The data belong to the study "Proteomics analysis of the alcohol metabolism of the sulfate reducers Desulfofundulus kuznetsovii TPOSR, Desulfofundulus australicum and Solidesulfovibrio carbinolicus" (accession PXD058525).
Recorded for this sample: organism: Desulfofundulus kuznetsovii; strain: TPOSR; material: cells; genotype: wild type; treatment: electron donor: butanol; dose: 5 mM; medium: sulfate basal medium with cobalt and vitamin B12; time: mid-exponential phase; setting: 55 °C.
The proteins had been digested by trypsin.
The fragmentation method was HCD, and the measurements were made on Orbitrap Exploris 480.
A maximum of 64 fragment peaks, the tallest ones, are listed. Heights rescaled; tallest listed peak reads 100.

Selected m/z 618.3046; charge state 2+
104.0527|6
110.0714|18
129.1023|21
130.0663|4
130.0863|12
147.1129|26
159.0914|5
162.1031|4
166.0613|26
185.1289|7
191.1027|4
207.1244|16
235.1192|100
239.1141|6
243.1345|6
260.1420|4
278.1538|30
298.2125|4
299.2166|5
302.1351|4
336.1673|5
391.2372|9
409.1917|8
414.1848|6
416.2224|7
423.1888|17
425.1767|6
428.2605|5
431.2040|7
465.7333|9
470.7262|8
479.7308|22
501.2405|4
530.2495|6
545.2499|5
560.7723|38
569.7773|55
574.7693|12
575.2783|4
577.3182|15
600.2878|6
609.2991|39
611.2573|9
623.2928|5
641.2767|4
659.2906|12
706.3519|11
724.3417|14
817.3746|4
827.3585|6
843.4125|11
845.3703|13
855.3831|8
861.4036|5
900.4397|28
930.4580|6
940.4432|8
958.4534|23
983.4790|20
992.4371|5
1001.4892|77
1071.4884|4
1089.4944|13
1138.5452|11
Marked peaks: 147.1129 [y1], 278.1538 [y2], 391.2372 [y3], 577.3182 [y4], 843.4125 [y6], 900.4397 [y7], 1001.4892 [y8], 1138.5452 [y9], 569.7773 [y9^2+], 235.1192 [b2], 336.1673 [b3], 530.2495 [b5], 659.2906 [b6], 845.3703 [b7], 423.1888 [b7^2+], 958.4534 [b8], 479.7308 [b8^2+], 1089.4944 [b9], 545.2499 [b9^2+], 129.1023 [y1-H2O], 130.0863 [y1-NH3], 260.1420 [y2-H2O], 983.4790 [y8-H2O], 560.7723 [y9-H2O^2+], 641.2767 [b6-H2O], 827.3585 [b7-H2O], 414.1848 [b7-H2O^2+], 940.4432 [b8-H2O], 470.7262 [b8-H2O^2+], 1071.4884 [b9-H2O], 207.1244 [a2], 817.3746 [a7], 930.4580 [a8], 609.2991 [precursor-H2O^2+], 239.1141 [int HT], 425.1767 [int TGHE], 104.0527 [imm. M], 110.0714 [imm. H], 159.0914 [imm. W]
Candidate sequences:
#1 PHTGHEWLMK [0.99]
PTMs: none
Calculated monoisotopic mass: 1234.5917 Da
Error: +2.4 ppm
Intensity explained: 80%
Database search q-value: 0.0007
Precursor neutral mass: 1234.595 Da